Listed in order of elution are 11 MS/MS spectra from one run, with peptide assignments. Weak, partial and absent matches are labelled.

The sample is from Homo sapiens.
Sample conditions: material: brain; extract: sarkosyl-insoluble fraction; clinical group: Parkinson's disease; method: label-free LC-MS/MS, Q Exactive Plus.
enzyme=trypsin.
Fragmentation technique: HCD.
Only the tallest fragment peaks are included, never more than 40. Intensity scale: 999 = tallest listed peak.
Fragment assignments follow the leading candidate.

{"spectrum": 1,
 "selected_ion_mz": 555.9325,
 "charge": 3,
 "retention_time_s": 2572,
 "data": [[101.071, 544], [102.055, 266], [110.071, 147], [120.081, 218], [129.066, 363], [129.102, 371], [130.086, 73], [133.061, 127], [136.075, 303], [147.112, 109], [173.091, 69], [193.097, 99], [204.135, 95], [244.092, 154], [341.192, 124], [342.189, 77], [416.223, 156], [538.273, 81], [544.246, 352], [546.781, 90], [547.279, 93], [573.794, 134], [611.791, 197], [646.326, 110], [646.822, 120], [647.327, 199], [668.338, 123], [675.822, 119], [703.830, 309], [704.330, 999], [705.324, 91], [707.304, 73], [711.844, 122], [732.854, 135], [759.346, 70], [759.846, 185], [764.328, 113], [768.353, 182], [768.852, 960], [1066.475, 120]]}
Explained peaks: 101.071 imm Q, 129.102 y1-H2O, 102.055 imm E, 120.081 imm F, 647.327 y13++, 416.223 y9++, 244.092 b2, 573.794 y12++, 711.844 y14++, 147.112 y1, 204.135 y2, 130.086 y1-NH3
Peptide: DQEFTVDTRGAGGQGK
Probability: 0.90

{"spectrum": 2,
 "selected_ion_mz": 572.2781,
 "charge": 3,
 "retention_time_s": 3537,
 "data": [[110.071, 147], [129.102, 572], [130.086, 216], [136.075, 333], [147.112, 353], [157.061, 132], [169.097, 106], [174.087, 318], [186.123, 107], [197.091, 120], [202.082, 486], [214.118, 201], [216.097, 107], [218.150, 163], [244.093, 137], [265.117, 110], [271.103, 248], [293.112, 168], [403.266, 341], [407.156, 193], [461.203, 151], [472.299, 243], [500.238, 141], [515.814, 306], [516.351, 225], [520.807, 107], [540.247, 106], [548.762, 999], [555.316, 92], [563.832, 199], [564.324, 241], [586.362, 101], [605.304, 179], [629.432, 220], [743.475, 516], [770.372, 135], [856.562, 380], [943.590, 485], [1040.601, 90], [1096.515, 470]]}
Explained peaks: 548.762 y9++, 129.102 y1-H2O, 1096.515 y9, 147.112 y1, 136.075 imm Y, 130.086 y1-NH3, 214.118 b2, 407.156 int(NEY), 605.304 y10++, 110.071 imm H, 500.238 y8++, 197.091 b2-NH3, 186.123 a2, 540.247 y9-NH3++
Peptide: VNEYLPGQQHC[Carbamidomethyl]LEK
Probability: 0.90

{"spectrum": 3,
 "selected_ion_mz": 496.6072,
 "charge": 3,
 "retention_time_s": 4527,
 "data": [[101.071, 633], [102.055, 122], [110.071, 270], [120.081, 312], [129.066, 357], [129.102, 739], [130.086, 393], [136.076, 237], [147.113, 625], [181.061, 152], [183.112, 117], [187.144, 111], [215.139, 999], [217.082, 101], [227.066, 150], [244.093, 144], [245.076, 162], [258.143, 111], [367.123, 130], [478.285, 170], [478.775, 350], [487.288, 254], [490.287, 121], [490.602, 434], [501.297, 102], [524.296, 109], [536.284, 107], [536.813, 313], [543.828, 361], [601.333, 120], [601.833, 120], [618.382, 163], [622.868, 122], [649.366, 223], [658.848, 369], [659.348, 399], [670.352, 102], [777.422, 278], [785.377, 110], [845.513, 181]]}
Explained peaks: 129.102 y1-H2O, 101.071 a1, 147.113 y1, 490.602 prec-H2O+++, 130.086 y1-NH3, 543.828 y9++, 478.775 y8-NH3++, 487.288 y8++, 845.513 y7, 478.285 y8-H2O++, 618.382 y5, 227.066 b2-NH3, 244.093 b2, 622.868 y11++, 102.055 imm E, 490.287 y4
Peptide: QDGTIQNLKETLK
Probability: 0.99

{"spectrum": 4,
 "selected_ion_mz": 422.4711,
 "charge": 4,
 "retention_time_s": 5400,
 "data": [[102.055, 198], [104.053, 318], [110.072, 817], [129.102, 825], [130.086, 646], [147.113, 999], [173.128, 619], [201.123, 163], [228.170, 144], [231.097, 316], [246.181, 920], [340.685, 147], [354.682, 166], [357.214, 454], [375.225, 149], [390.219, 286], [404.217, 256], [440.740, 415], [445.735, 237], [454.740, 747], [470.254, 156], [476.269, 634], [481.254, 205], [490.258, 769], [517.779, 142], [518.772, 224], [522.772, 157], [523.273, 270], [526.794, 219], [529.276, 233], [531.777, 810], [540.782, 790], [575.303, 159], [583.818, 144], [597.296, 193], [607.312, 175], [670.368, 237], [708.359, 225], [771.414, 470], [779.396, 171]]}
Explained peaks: 147.113 y1, 246.181 y2, 129.102 y1-H2O, 110.072 imm H, 531.777 b9-H2O++, 540.782 b9++, 490.258 b8++, 454.740 b7++, 130.086 y1-NH3, 476.269 y4, 173.128 a2, 771.414 b6, 357.214 y3-H2O, 104.053 imm M, 231.097 int(TE), 445.735 b7-H2O++, 529.276 y13+++, 708.359 y6, 481.254 b8-H2O++, 102.055 imm E, 597.296 b10-H2O++, 607.312 y5, 779.396 y7, 354.682 y6++, 201.123 b2, 375.225 y3, 228.170 y2-H2O
Peptide: TVRLWDHATMTEVK
Probability: 0.99

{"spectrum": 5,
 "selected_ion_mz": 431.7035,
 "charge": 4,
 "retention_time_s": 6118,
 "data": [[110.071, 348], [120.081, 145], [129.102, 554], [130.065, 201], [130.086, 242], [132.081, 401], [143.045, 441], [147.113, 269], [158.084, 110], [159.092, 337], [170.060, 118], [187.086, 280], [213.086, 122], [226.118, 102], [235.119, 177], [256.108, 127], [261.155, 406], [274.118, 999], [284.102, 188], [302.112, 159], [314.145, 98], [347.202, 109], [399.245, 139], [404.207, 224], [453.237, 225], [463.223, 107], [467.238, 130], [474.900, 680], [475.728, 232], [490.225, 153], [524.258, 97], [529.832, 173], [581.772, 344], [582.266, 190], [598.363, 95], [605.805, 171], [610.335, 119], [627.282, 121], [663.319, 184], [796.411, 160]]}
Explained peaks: 274.118 a2, 474.900 y12+++, 129.102 y1-H2O, 261.155 y2, 110.071 imm H, 159.092 imm W, 147.113 y1, 130.086 y1-NH3, 404.207 y10+++, 284.102 b2-H2O, 663.319 y11++, 605.805 y10++, 302.112 b2, 490.225 y4, 213.086 int(PD), 627.282 y5, 314.145 y5++
Peptide: DWPDARGIWHNDNK
Probability: 0.99

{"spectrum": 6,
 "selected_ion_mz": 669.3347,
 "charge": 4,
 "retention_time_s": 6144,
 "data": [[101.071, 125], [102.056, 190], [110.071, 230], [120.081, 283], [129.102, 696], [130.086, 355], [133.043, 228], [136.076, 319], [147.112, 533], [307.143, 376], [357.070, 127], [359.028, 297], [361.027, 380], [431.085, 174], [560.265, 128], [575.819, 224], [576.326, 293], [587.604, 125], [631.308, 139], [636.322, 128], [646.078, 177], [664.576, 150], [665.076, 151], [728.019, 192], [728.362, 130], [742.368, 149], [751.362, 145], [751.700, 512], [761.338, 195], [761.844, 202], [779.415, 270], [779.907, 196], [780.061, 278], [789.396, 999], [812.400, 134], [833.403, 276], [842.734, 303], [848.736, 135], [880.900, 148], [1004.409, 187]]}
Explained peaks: 129.102 y1-H2O, 147.112 y1, 130.086 y1-NH3, 779.415 y13++, 102.056 imm E, 1004.409 b9, 665.076 prec-NH3++++, 631.308 b6, 560.265 b5, 101.071 imm Q
Peptide: KDSTQAEEDLSEQEQNQLNVLKK
Probability: 0.60
Other candidates: something else, 0.40

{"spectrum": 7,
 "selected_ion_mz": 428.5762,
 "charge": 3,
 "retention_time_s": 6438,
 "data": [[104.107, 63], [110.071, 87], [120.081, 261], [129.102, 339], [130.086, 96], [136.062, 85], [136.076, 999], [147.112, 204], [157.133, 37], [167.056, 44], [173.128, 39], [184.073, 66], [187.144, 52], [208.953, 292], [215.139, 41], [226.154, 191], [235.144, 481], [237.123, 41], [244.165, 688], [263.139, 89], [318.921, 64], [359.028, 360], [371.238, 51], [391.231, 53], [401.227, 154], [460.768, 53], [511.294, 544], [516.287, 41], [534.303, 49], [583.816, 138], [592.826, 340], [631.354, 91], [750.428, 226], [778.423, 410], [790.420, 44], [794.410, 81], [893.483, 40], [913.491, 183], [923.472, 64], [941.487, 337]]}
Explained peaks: 136.076 imm Y, 244.165 y2, 511.294 y8++, 235.144 a2, 592.826 y9++, 129.102 y1-H2O, 120.081 imm F, 147.112 y1, 226.154 y2-H2O, 583.816 y9-H2O++, 130.086 y1-NH3, 263.139 b2, 460.768 y7++, 391.231 y3, 187.144 int(TI-CO), 371.238 int(TIR), 534.303 int(YTIR), 790.420 y6-NH3, 215.139 int(TI), 893.483 b7
Peptide: VYTIRPYFPK
Probability: 0.99

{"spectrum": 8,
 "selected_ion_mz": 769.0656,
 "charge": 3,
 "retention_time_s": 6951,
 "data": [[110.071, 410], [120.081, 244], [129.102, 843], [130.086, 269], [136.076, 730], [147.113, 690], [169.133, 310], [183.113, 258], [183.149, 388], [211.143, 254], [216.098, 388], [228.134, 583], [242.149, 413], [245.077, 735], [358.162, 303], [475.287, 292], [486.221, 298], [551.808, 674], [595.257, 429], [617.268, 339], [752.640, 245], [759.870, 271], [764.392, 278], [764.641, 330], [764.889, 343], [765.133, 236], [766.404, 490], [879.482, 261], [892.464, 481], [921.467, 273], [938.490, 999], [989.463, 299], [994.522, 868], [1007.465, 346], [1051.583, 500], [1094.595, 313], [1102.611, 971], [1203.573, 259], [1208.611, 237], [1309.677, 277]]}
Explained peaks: 1102.611 y11, 129.102 y1-H2O, 136.076 imm Y, 147.113 y1, 551.808 y11++, 892.464 y9, 1007.465 b9, 989.463 b9-H2O, 130.086 y1-NH3, 1203.573 b11
Peptide: YDALKEEASPVPLTSNVGSTVK
Probability: 0.60
Other candidates: something else, 0.40

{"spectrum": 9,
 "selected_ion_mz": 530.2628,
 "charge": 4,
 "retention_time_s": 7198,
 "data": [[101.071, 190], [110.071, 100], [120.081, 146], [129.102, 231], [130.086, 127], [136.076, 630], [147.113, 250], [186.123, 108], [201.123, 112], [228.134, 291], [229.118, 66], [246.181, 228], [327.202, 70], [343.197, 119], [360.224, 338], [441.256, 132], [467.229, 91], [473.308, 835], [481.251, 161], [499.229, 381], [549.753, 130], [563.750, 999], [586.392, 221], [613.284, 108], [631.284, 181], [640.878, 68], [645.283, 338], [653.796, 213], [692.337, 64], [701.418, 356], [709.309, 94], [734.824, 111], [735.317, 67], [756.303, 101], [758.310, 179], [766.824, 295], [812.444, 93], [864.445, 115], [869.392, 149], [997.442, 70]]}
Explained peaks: 563.750 b9++, 473.308 y4, 136.076 imm Y, 499.229 b8++, 701.418 y6, 360.224 y3, 645.283 b10++, 766.824 b12++, 228.134 int(LN), 147.113 y1, 129.102 y1-H2O, 246.181 y2, 586.392 y5, 101.071 imm Q, 758.310 b12-NH3++, 869.392 b7, 130.086 y1-NH3, 343.197 y3-NH3, 201.123 int(DL-CO), 756.303 b6, 110.071 imm H, 709.309 b11++, 812.444 y7-NH3, 327.202 int(LNV), 997.442 b8, 229.118 int(DL)
Peptide: DEM[Oxidation]ARHLQEYQDLLNVK
Probability: 0.99

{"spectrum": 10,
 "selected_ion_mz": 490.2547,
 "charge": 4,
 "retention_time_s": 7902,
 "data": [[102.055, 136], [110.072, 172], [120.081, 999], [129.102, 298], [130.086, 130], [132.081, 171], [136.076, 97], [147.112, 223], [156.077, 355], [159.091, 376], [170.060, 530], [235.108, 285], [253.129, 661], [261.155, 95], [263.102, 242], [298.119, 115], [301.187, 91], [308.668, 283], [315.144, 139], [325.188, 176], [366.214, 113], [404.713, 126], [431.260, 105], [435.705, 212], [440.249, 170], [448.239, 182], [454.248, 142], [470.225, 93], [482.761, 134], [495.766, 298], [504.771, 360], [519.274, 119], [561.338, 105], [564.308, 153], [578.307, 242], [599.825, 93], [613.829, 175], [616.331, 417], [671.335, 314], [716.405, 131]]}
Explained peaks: 120.081 imm F, 616.331 y6, 504.771 b9++, 671.335 b12++, 495.766 b9-H2O++, 129.102 y1-H2O, 308.668 y6++, 578.307 b10++, 147.112 y1, 448.239 y4, 613.829 b11++, 454.248 b8++, 130.086 y1-NH3, 404.713 b7++, 519.274 y5, 470.225 int(PASVD)
Peptide: RSRGFGFVTFADPASVDK via the M+1 peak
Probability: 0.90

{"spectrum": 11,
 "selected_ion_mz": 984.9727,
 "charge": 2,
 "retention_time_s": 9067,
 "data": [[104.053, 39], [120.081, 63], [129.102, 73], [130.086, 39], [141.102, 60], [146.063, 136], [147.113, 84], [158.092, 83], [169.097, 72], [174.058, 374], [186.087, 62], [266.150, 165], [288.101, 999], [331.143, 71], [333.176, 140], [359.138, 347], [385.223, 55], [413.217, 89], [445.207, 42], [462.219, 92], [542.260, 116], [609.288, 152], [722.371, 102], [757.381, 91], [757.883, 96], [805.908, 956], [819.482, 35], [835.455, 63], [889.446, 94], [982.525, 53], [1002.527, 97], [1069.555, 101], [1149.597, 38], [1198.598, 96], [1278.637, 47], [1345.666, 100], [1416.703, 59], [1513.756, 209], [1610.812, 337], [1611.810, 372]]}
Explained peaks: 288.101 b2, 805.908 y14++, 174.058 b1, 1611.810 y14 isotope, 359.138 b3, 1610.812 y14, 1513.756 y13, 266.150 int(APP), 609.288 y5, 333.176 y3, 146.063 a1, 542.260 int(PPAFE), 722.371 y6, 1069.555 y9, 1345.666 y11, 1198.598 y10, 757.883 y13++ isotope, 889.446 y16-H2O++, 462.219 y4, 757.381 y13++, 413.217 int(PPAF), 147.113 y1, 158.092 int(NA-CO), 129.102 y1-H2O, 169.097 int(AP), 331.143 a3, 120.081 imm F, 835.455 y7, 186.087 int(NA), 141.102 int(AP-CO), 1416.703 y12, 982.525 y8, 445.207 int(PAFE), 130.086 y1-NH3, 104.053 imm M
Peptide: [Acetyl]-MNAPPAFESFLLFEGEK
Probability: 0.99